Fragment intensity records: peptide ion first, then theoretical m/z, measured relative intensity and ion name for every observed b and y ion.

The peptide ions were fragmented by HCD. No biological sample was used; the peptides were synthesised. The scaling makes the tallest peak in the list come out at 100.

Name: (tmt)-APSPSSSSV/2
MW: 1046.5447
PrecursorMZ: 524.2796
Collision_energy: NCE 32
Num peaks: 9
118.086 19 y1
205.118 65 y2
292.150 7 y3
301.207 24 b1
485.292 100 b3
669.377 67 b5
756.409 45 b6
843.441 42 b7
930.473 10 b8

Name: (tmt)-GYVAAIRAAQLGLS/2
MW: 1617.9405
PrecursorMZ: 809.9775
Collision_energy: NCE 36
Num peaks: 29
219.134 9 y2
276.155 2 y3
287.192 42 b1
389.239 5 y4
450.255 59 b2
480.795 27 b7++
516.314 6 b8++
517.298 3 y5
549.323 41 b3
551.832 12 b9++
615.861 50 b10++
620.361 36 b4
672.404 25 b11++
691.398 55 b5
700.914 100 b12++
757.456 68 b13++
804.482 28 b6
815.473 9 y8
928.557 7 y9
960.583 3 b7
999.595 14 y10
1031.620 1 b8
1070.632 31 y11
1102.657 5 b9
1169.700 19 y12
1230.716 3 b10
1332.763 8 y13
1343.800 1 b11
1400.821 5 b12

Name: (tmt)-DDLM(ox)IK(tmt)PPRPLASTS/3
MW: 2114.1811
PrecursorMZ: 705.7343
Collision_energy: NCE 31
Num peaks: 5
345.197 20 b1
460.224 60 b2
595.846 100 b6++
828.489 40 y13++
925.510 40 y9

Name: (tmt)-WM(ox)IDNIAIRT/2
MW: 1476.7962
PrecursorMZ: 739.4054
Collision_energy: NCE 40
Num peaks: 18
120.066 3 y1
276.167 16 y2
287.190 1 y5++
389.251 29 y3
416.250 61 b1
458.267 2 y8++
460.288 13 y4
563.285 16 b2
573.372 9 y5
679.876 9 b9++
687.415 100 y6
791.396 8 b4
802.442 10 y7
905.439 18 b5
915.526 13 y8
1018.523 4 b6
1089.560 3 b7
1202.644 2 b8

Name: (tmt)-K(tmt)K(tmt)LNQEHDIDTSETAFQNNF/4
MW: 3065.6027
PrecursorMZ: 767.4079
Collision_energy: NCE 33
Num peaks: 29
166.086 11 y1
280.129 17 y2
394.172 11 y3
476.976 3 b6+++
522.231 6 y4
522.663 9 b7+++
561.005 91 b8+++
586.410 3 b4++
598.700 37 b9+++
637.042 100 b10+++
650.439 6 b5++
670.724 40 b11+++
699.735 40 b12+++
714.961 20 b6++
742.749 100 b13+++
776.432 77 b14+++
783.490 14 b7++
800.111 46 b15+++
841.004 29 b8++
849.134 6 b16+++
891.820 6 b17+++
897.546 9 b9++
955.059 23 b10++
1005.583 6 b11++
1049.099 3 b12++
1113.620 9 b13++
1164.144 6 b14++
1199.663 9 b15++
1273.197 6 b16++

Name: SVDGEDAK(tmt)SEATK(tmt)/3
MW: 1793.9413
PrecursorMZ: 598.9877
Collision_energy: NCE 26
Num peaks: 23
187.108 23 b2
302.135 9 b3
359.156 2 b4
376.276 9 y1
477.323 25 y2
488.199 4 b5
516.264 10 b8++
548.361 44 y3
559.780 4 b9++
561.350 20 y6++
596.869 19 y7++
603.226 3 b6
624.301 7 b10++
654.382 36 y8++
659.820 5 b11++
674.263 1 b7
677.403 10 y4
710.344 2 b12++
718.904 9 y9++
747.414 29 y10++
764.435 30 y5
804.928 100 y11++
1031.521 1 b8

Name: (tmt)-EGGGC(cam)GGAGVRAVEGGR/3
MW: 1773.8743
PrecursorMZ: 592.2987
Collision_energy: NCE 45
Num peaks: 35
175.119 72 y1
232.140 7 y2
289.162 100 y3
359.213 30 b1
372.709 5 y7++
416.234 19 b2
418.204 31 y4
422.243 3 y8++
450.754 3 y9++
473.256 32 b3
486.273 4 y10++
514.783 3 y11++
517.273 33 y5
530.277 50 b4
543.294 9 y12++
588.310 75 y6
594.293 16 b11++
623.309 4 y13++
629.812 7 b12++
651.820 2 y14++
679.346 4 b13++
680.331 6 y15++
690.308 18 b5
708.842 31 y16++
743.867 10 b14++
747.329 19 b6
772.378 5 b15++
800.889 11 b16++
804.351 61 b7
875.388 24 b8
932.409 39 b9
1031.478 6 b10
1302.633 6 y14
1357.684 5 b13
1416.676 4 y16

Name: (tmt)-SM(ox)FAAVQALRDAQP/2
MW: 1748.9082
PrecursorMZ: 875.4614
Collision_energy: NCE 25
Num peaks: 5
660.868 5 b10++
718.382 23 b11++
753.900 9 b12++
817.930 100 b13++
852.449 5 b6

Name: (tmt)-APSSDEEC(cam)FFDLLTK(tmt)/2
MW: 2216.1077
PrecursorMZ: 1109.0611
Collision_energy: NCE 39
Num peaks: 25
301.207 100 b1
376.276 51 y1
398.260 5 b2
477.323 58 y2
485.292 9 b3
572.324 6 b4
590.407 28 y3
687.351 33 b5
703.492 50 y4
816.394 11 b6
818.518 17 y5
945.436 14 b7
958.961 3 y14++
965.587 11 y6
1105.467 10 b8
1112.655 6 y7
1252.535 6 b9
1272.686 7 y8
1399.604 3 b10
1401.729 4 y9
1514.631 16 b11
1530.771 4 y10
1627.715 4 b12
1740.799 1 b13
1916.915 2 y14